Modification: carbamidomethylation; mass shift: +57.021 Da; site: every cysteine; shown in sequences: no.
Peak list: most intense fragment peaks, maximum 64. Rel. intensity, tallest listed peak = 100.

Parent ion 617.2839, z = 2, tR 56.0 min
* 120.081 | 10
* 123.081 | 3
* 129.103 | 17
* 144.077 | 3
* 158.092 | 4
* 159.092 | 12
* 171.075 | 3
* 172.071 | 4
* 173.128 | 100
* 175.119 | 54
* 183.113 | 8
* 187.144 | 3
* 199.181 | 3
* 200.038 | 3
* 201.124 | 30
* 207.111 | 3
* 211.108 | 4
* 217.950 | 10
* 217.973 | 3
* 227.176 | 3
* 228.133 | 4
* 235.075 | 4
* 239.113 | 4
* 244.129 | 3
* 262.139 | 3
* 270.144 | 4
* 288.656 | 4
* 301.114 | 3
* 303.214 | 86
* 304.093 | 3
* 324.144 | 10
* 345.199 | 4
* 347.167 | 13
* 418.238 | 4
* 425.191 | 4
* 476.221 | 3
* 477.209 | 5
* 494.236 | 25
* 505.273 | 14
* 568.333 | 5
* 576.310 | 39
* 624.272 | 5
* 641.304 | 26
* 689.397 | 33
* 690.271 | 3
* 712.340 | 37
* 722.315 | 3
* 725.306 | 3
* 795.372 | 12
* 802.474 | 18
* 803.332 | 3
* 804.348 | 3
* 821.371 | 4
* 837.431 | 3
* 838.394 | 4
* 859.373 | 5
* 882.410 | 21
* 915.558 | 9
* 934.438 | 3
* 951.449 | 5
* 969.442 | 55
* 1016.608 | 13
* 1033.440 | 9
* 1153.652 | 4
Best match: SLSSM(ox)AFFGDR
ID confidence: almost certain
Also possible: none
Molecular formula: C53H80N14O18S | Explained intensity: 54% | Bond coverage: 7 of 10 | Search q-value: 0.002 | Protein: Pro-epidermal growth factor (Egf, P01132) | Protein's organism: Mus musculus | Neutral mass: 1232.553 Da | Residues the ladder does not order: S1-L2, G9-D10
Identified fragments:
mz,ion
173.13,a2
969.44,y9-CH4SO
175.12,y1
712.34,y6
201.12,b2
641.30,y5
494.24,y4
882.41,y8-CH4SO
347.17,y3
795.37,y7-CH4SO
120.08,immonium F
1033.44,y9
183.11,b2-H2O
477.21,y4-NH3
859.37,y7
624.27,y5-NH3
270.14,b3-H2O
158.09,y1-NH3
235.08,SM(ox) internal
476.22,y4-H2O
722.32,b7-H2O

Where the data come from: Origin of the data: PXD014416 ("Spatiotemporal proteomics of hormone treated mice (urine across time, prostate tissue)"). In terms of species, the sample is from Mus musculus. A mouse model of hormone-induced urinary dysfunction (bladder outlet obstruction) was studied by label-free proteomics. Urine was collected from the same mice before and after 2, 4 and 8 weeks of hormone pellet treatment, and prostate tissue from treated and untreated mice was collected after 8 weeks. Experimental condition: material: urine; treatment: untreated (before hormone pellet); time: 0 weeks. Protease: trypsin. Instrument: Q Exactive, HCD.